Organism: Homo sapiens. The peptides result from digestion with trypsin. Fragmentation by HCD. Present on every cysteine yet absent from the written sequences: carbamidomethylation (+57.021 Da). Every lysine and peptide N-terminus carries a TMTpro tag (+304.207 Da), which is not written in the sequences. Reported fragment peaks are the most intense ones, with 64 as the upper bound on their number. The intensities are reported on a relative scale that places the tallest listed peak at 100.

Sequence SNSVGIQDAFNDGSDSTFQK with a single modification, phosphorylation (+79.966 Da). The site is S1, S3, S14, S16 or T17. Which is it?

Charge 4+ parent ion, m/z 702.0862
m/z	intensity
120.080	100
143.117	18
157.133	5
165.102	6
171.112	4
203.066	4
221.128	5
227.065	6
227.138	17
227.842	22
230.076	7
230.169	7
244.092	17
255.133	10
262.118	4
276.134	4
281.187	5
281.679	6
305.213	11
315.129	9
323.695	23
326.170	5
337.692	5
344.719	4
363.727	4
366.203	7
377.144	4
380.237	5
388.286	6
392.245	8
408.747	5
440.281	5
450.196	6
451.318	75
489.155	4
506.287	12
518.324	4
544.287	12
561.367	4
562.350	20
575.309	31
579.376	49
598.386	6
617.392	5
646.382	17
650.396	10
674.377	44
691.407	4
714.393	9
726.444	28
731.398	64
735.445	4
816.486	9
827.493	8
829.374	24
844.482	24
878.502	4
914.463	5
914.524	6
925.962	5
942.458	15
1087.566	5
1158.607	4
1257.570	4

It sits on S3: SNS(+79.97)VGIQDAFNDGSDSTFQK. There is a fit between b1 at 392.245 and b2 at 506.287 and S3, and none between b1 at 392.245 and b2 at 506.287 and S1. Putting the modification on S3 matches b5 at 829.374 and b6 at 942.458; putting it on S14 does not. On the basis of b5 at 829.374, y5 at 914.524 and b6 at 942.458, the site that fits is S3, not S16.

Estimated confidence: very strong, 99%
Fragment ions:
120.080 Imm-F
143.117 internal GI-28
171.112 internal GI
203.066 internal SD
230.076 internal ND
244.092 internal QD
262.118 internal FN
276.134 internal FQ
281.679 y2-17^2
305.213 tag ion
315.129 internal QDA
363.727 y3^2
377.144 internal FND
392.245 b1
451.318 y1
506.287 b2
561.367 y2-18
562.350 y2-17
575.309 b3-98
579.376 y2
674.377 b4-98
726.444 y3
731.398 b5-98
827.493 y4
829.374 b5
844.482 b6-98
914.463 a6
914.524 y5
942.458 b6
1087.566 b8-98
1158.607 b9-98